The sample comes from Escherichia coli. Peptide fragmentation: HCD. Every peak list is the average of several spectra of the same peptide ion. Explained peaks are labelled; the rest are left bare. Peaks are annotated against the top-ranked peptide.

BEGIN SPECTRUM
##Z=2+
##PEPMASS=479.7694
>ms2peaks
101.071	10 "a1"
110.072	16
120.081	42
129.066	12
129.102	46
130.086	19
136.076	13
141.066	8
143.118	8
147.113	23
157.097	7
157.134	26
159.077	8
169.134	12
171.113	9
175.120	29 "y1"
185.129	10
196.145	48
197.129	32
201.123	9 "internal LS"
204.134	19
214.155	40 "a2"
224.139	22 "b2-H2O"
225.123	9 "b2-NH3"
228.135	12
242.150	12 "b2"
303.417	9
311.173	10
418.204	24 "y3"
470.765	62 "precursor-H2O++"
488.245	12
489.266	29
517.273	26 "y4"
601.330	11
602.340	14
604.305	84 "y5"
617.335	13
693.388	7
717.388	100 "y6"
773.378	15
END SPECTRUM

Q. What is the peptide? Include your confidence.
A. QILSVNER
Match confidence: 0.99

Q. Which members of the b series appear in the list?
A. b2.

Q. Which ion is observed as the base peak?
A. Identity of m/z 717.388: y6 - the last 6 residues (LSVNER), charge 1+.

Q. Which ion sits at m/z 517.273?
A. m/z 517.273 is labelled y4, which refers to the last 4 residues (VNER), charge 1+.